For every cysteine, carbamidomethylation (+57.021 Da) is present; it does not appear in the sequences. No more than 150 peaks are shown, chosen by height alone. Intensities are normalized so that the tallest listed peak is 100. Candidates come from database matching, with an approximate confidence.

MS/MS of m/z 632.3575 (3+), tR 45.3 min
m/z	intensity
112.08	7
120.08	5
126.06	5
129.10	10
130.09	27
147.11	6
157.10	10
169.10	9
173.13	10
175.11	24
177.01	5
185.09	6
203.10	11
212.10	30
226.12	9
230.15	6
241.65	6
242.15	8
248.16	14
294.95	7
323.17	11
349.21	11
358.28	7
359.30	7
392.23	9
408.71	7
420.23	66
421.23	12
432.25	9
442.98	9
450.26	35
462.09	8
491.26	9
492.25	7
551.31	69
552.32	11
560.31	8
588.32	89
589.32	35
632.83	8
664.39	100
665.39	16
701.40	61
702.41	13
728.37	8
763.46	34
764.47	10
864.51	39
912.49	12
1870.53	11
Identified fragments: [(129.10, "y1-H2O"), (130.09, "y1-NH3"), (147.11, "y1"), (169.10, "internal AP"), (175.11, "y3++"), (185.09, "b2-H2O"), (203.10, "b2"), (226.12, "internal PGA"), (230.15, "y2-H2O"), (242.15, "internal LQ"), (248.16, "y2"), (323.17, "internal PPGA"), (349.21, "y3"), (420.23, "internal PPPGA"), (421.23, "internal PPPGA iso1"), (432.25, "y4-H2O"), (450.26, "y4"), (491.26, "internal PPGAPA"), (551.31, "y5"), (664.39, "y6"), (701.40, "y14++"), (763.46, "y7"), (764.47, "y7 iso1"), (864.51, "y8")]
Proposed sequence: TTPPPGAPALQTVITTTTK
Confidence: near certain
Chemical formula: C84H143N21O28
Theoretical neutral mass: 1894.0411 Da
Precursor mass error: +5.0 ppm
Intensity explained: 63%
Protein match: Chorion-specific transcription factor GCMb (GCM2, O75603)
Species: Homo sapiens

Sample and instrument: The sample comes from Homo sapiens. MS/MS fragmentation: HCD.